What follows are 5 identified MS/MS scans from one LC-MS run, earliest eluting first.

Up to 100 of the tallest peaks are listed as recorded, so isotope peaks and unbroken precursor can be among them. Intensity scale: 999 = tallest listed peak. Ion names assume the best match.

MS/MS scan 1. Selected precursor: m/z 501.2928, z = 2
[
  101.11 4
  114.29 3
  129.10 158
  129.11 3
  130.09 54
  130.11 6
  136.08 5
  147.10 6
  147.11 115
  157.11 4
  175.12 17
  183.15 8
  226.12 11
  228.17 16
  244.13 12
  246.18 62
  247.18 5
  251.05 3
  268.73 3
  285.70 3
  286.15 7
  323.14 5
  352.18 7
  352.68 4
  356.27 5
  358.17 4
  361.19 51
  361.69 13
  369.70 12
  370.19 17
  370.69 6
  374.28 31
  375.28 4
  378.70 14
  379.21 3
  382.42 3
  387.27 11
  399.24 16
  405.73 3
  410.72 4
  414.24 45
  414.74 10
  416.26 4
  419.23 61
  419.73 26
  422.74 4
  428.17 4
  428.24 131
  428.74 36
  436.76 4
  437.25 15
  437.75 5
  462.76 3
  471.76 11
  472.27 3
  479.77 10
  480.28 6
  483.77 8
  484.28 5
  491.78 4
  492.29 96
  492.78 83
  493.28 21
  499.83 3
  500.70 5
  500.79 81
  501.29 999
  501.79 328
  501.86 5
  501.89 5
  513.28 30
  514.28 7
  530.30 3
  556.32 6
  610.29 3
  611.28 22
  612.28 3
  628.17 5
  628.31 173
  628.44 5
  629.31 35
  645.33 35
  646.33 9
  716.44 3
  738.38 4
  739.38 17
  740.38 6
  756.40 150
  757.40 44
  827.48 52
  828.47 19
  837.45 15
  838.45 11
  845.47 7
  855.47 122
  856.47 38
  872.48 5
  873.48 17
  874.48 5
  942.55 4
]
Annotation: 101.11 immonium K; 129.10 y1-H2O; 129.11 a1; 130.09 y1-NH3; 130.11 y1-H2O isotope; 147.11 y1; 228.17 y2-H2O; 244.13 DK internal; 246.18 y2; 247.18 y2 isotope; 286.15 b2; 356.27 y3-H2O; 358.17 NDK internal; 369.70 b6-H2O++; 370.19 b6-NH3++; 370.69 b6-NH3++ isotope; 374.28 y3; 375.28 y3 isotope; 378.70 b6++; 399.24 b3; 419.23 b7-H2O++; 419.73 b7-H2O++ isotope; 428.24 b7++; 428.74 b7++ isotope; 492.29 precursor-H2O++; 492.78 precursor-NH3++; 493.28 precursor-NH3++ isotope; 501.29 precursor++; 501.79 precursor++ isotope; 513.28 b4; 514.28 b4 isotope; 610.29 b5-H2O; 611.28 b5-NH3; 612.28 b5-NH3 isotope; 628.31 b5; 629.31 b5 isotope; 739.38 b6-NH3; 740.38 b6-NH3 isotope; 756.40 b6; 757.40 b6 isotope; 827.48 a7; 845.47 y7; 855.47 b7; 856.47 b7 isotope
Best hit: RELNDKVK
Match confidence: 99%
Molecular formula: C42H76N14O14 | Calculated monoisotopic mass: 1000.5665 Da | Measured neutral mass: 1000.571 Da

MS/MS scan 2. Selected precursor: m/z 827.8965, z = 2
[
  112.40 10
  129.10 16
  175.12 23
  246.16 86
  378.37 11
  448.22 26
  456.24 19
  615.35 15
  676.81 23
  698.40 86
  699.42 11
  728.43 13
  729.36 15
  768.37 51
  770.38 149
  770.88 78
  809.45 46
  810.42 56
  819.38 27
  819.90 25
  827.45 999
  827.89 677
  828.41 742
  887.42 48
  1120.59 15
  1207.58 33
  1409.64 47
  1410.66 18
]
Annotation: 175.12 y1; 246.16 y2; 448.22 y4; 676.81 y12-NH3++; 768.37 b7; 770.38 y14++; 770.88 y14++ isotope; 819.38 precursor-NH3++; 827.89 precursor++; 887.42 y8; 1207.58 b11; 1409.64 b13; 1410.66 b13 isotope
Best hit: DGIPNRDPLNDSDAR
Match confidence: 90%
Molecular formula: C66H107N23O27 | Calculated monoisotopic mass: 1653.7707 Da | Measured neutral mass: 1653.778 Da

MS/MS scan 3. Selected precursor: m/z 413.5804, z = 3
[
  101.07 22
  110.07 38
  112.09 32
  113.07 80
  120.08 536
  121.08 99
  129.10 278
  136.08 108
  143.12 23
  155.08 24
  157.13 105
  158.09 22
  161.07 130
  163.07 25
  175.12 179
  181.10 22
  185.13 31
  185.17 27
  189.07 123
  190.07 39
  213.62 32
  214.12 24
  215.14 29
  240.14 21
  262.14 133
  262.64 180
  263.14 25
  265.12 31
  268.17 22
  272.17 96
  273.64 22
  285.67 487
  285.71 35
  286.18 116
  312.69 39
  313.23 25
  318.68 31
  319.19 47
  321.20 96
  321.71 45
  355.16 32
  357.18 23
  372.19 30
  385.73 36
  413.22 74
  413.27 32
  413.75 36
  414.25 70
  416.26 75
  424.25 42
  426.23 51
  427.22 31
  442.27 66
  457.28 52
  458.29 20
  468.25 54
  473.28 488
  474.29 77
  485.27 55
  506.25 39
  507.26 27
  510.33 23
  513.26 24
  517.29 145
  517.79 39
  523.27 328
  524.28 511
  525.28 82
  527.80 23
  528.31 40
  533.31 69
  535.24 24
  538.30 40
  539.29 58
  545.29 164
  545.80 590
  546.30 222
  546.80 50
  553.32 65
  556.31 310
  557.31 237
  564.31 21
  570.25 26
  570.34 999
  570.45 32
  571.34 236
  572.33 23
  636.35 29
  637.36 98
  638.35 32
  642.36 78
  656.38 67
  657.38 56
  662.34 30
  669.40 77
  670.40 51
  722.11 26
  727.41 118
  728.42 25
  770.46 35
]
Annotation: 101.07 immonium Q; 112.09 immonium R-NH3; 157.13 a2; 158.09 y1-NH3; 175.12 y1; 185.13 b2; 268.17 LPG internal; 285.67 y5++; 286.18 y5++ isotope; 313.23 b3; 357.18 ENL internal; 372.19 KEN internal; 416.26 y3; 424.25 b4-H2O; 442.27 b4; 473.28 y4; 474.29 y4 isotope; 485.27 LKEN internal; 527.80 y9++; 538.30 b5-H2O; 539.29 b5-NH3; 553.32 y5-NH3; 556.31 b5; 570.34 y5; 571.34 y5 isotope; 669.40 b6; 670.40 b6 isotope
Best hit: ALKENLPGLQR
Match confidence: 99%
Molecular formula: C54H95N17O16 | Calculated monoisotopic mass: 1237.7143 Da | Measured neutral mass: 1237.719 Da

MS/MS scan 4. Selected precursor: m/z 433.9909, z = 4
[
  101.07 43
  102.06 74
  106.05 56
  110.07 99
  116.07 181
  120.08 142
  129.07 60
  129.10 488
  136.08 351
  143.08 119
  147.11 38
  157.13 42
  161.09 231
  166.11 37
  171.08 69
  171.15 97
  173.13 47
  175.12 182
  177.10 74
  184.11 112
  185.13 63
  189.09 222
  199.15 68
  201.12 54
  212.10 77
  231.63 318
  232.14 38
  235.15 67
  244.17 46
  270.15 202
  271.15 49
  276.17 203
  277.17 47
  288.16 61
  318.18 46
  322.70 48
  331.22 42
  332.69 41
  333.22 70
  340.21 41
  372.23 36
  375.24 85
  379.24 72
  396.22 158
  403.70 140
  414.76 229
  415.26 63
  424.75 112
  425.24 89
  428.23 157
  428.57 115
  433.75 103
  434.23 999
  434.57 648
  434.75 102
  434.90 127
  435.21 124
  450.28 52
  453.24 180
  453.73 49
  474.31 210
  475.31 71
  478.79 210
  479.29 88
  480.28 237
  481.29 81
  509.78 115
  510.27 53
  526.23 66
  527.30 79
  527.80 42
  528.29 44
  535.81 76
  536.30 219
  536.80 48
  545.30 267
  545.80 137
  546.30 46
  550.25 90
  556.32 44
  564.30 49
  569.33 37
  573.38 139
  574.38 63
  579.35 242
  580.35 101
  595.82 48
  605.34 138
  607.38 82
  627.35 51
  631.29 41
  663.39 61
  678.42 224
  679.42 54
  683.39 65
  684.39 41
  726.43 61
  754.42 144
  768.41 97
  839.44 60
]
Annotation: 102.06 immonium E; 136.08 immonium Y; 166.11 y2++; 175.12 y1; 322.70 y5++; 331.22 y2; 379.24 y6++; 414.76 y7++; 415.26 y7++ isotope; 450.28 y8++; 478.79 y9++; 479.29 y9++ isotope; 527.30 y10-NH3++; 527.80 y10-NH3++ isotope; 535.81 y10++; 550.25 b4; 556.32 y4-NH3; 627.35 y5-NH3
Best hit: YKEEINGAALALERR
Match confidence: 99%
Molecular formula: C75H125N23O24 | Calculated monoisotopic mass: 1731.9268 Da | Measured neutral mass: 1731.934 Da

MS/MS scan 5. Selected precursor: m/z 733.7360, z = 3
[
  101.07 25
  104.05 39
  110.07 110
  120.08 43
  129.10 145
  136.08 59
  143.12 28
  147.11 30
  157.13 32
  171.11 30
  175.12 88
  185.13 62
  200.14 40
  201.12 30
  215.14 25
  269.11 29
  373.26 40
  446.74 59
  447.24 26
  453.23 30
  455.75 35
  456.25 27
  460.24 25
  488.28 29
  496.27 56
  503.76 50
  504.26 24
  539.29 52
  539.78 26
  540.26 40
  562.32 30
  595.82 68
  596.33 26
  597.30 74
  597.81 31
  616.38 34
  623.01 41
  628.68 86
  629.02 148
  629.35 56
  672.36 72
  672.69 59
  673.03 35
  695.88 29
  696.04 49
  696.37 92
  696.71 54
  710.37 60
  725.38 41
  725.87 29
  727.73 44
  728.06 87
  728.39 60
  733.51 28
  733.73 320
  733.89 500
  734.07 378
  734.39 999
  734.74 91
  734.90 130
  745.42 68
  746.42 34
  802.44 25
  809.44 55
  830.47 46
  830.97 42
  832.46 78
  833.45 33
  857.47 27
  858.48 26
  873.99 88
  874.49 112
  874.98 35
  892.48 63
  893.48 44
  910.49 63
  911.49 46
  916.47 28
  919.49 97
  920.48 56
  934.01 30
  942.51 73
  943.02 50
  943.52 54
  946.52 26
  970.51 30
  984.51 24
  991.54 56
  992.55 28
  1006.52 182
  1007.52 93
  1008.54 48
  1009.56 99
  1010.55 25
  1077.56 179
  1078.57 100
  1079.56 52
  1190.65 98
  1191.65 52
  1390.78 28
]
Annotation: 104.05 immonium M; 110.07 immonium H; 143.12 GI-CO internal; 157.13 a2; 171.11 GI internal; 175.12 y1; 185.13 b2; 201.12 VT internal; 373.26 y3; 446.74 b9-H2O++; 447.24 b9-H2O++ isotope; 455.75 b9++; 456.25 b9++ isotope; 460.24 y8++; 488.28 y4; 496.27 b10-H2O++; 503.76 y9++; 504.26 y9++ isotope; 539.29 y10++; 540.26 b5; 595.82 y11++; 596.33 y11++ isotope; 616.38 y5; 672.36 y19+++; 672.69 y19+++ isotope; 673.03 y19+++ 2nd isotope; 695.88 y13++; 696.04 y20+++; 696.37 y20+++ isotope; 696.71 y20+++ 2nd isotope; 710.37 b7; 727.73 precursor-H2O+++; 728.06 precursor-NH3+++; 728.39 precursor-NH3+++ isotope; 745.42 y6; 809.44 b8; 830.47 y16++; 830.97 y16++ isotope; 832.46 y7; 833.45 y7 isotope; 857.47 y17-NH3++; 892.48 b9-H2O; 893.48 b9-H2O isotope; 910.49 b9; 911.49 b9 isotope; 919.49 y8; 991.54 b10-H2O; 992.55 b10-H2O isotope; 1006.52 y9; 1009.56 b10; 1010.55 b10 isotope; 1077.56 y10; 1078.57 y10 isotope; 1190.65 y11; 1191.65 y11 isotope; 1390.78 b15-CH4SO
Best hit: IAM(ox)HAGIVTVLASSSEKDVVR
Match confidence: 98%
Molecular formula: C94H163N27O31S | Calculated monoisotopic mass: 2198.1729 Da | Measured neutral mass: 2198.186 Da

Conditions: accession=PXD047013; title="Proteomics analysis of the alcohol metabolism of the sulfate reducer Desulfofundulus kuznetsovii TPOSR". Derived from Desulfofundulus sp. TPOSR. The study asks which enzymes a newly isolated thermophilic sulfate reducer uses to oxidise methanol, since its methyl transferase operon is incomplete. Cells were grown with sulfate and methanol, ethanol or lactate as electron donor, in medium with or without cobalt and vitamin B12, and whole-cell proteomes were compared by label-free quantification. Recorded for this sample: strain: TPOSR (DSM 110707); genome: GCF_011393055.1; material: cells; treatment: lactate (20 mM) as electron donor; time: mid-exponential phase. Digestion: trypsin. Instrument: Orbitrap Exploris 480 (fragmentation by HCD).